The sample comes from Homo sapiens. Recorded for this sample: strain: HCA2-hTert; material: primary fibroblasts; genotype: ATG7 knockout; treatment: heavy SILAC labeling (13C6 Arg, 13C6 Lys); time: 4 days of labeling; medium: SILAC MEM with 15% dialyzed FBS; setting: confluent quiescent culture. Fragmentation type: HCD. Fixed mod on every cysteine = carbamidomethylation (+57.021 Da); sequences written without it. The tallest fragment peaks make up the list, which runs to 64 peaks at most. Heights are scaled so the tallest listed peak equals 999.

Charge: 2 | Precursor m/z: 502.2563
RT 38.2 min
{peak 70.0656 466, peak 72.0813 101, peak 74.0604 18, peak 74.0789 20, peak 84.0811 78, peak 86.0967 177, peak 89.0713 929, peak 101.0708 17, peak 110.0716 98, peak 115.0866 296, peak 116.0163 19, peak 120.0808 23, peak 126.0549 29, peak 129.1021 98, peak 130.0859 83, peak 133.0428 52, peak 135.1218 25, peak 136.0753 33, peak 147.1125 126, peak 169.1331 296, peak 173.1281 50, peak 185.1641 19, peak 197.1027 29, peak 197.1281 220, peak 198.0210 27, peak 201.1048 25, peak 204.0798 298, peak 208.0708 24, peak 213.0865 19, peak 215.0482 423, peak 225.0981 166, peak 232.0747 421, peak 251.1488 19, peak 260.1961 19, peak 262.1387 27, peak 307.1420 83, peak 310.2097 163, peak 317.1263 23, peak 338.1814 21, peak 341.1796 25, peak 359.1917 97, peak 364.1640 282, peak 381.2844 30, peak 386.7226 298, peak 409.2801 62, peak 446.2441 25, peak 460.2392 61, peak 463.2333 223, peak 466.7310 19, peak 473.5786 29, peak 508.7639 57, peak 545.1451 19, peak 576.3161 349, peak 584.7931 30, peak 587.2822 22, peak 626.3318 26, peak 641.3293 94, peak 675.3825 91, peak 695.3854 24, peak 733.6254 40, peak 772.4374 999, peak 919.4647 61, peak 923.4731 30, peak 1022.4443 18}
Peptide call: ACPVLVGCK
Confidence: 99%
Molecular formula: C42H74N12O12S2; Calculated monoisotopic mass: 1002.4991 Da; Matched intensity: 62%; Bond coverage: 7 of 8; Source protein: Prolyl 4-hydroxylase subunit alpha-2 (P4HA2, O15460); Precursor neutral mass: 1002.498 Da; Residues whose order the peaks leave open: A1-C2
Fragment assignments: 147.11 y1+ | 307.14 y2+ | 364.16 y3+ | 463.23 y4+ | 576.32 y5+ | 675.38 y6+ | 772.44 y7+ | 386.72 y7++ | 232.07 b2+ | 129.10 y1-H2O+ | 130.09 y1-NH3+ | 204.08 a2+ | 169.13 int(PV-CO) | 197.13 int(PV) | 310.21 int(PVL) | 317.13 int(VGC) | 409.28 int(PVLV) | 626.33 int(PVLVGC) | 70.07 Imm-P | 72.08 Imm-V | 84.08 Imm-K-NH3 | 86.10 Imm-L/I | 133.04 Imm-C(cam)